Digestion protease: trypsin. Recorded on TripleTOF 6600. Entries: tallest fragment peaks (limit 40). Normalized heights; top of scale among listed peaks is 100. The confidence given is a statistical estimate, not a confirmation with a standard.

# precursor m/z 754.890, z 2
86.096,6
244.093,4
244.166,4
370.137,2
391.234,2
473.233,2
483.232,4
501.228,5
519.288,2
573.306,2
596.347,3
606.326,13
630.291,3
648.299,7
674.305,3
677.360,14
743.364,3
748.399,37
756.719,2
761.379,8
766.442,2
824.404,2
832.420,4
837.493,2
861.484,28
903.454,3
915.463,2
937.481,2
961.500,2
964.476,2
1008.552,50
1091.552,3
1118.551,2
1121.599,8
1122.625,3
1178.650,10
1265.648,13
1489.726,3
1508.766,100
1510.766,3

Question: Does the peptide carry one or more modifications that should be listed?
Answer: No, none.

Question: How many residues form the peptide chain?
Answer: Peptide length = 15 residues.

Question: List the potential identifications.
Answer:
- DGASGLFLAASQFPK - 0.99

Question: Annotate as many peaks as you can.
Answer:
imm L/I: 86.096
b3: 244.093
y2: 244.166
b5-H2O: 370.137
y3: 391.234
a6: 473.233
b6: 501.228
y4: 519.288
y5: 606.326
b7-H2O: 630.291
b7: 648.299
y6: 677.360
b8-H2O: 743.364
y7: 748.399
b8: 761.379
b9: 832.420
y8: 861.484
b10: 903.454
y9: 1008.552
b12: 1118.551
y11: 1178.650
precursor: 1508.766

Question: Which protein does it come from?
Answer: DNA topoisomerase 1 (topA, A0A5E7W0I7), residues 778 to 792; number of other genes with the same peptide: 1.